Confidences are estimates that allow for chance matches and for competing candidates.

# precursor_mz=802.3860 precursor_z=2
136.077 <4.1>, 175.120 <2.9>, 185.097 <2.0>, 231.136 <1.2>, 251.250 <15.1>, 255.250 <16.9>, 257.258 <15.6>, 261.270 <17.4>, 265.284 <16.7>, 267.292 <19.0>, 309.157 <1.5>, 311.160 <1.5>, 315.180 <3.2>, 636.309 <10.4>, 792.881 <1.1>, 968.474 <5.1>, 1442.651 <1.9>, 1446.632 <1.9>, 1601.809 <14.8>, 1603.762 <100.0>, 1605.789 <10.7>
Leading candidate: [TMTpro]-SGYGPSDGPSYGR (prob. 60%)
Measured neutral mass: 1602.757 Da
Marked peaks:
  175.120 y1
  636.309 y6
  968.474 b7
  1603.762 prec
  136.077 immonium Y

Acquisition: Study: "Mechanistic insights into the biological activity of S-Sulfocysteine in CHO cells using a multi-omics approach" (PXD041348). Source species: Cricetulus griseus. Sample details: run type: fraction series; strain: CHO-K1 GS; material: cells; extract: tryptic peptides, high pH reversed-phase fraction; fraction: fraction 2. Proteolysis was carried out with trypsin. Acquisition instrument: timsTOF Pro.